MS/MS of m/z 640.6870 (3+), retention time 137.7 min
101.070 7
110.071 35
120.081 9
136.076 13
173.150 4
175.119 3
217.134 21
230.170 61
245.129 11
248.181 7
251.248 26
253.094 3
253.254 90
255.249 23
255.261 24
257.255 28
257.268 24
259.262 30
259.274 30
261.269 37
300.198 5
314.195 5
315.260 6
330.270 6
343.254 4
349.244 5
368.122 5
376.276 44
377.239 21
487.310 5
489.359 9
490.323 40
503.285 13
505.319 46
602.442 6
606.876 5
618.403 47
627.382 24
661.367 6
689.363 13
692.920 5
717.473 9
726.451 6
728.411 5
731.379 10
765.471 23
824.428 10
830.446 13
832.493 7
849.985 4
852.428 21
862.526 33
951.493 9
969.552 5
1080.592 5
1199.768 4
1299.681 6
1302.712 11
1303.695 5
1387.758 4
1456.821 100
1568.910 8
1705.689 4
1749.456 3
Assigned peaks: 376.276 y1, 489.359 y2, 602.442 y3, 717.473 y4, 832.493 y5, 969.552 y6, 343.254 b1, 503.285 b2, 689.363 b3, 852.428 b4, 951.493 b5, 315.260 a1, 661.367 a3, 824.428 a4, 110.071 Imm-H, 136.076 Imm-Y, 230.170 cleaved tag
Best match: [TMT6plex]-IC[Carbamidomethyl]WYVHDDILK[TMT6plex] (firm)
Calculated mass: 1919.0381 Da | Backbone bonds with an ion: 10 of 10 | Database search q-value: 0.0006 | Measured neutral mass: 1919.039 Da | Stretches of unproven order: none
Looks chimeric with: [TMT6plex]-FLHVK[TMT6plex]EEDIQPFLEK[TMT6plex], charge 4, m/z 640.62; its peaks: 490.323 b2, 505.319 y2, 618.403 y3, 627.382 b3, 726.451 b4, 765.471 y4, 862.526 y5, 1456.821 b8

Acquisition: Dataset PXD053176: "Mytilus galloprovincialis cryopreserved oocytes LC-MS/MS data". Material from Mytilus galloprovincialis was analysed. The sample: material: oocytes; multiplexed conditions: seawater control, DMSO 1.5 M, ethylene glycol 1.5 M, each cryoprotectant with flash freezing or monitored slow freezing; fraction: 6. Digestion protease: trypsin. Spectra were acquired on LTQ Orbitrap Elite.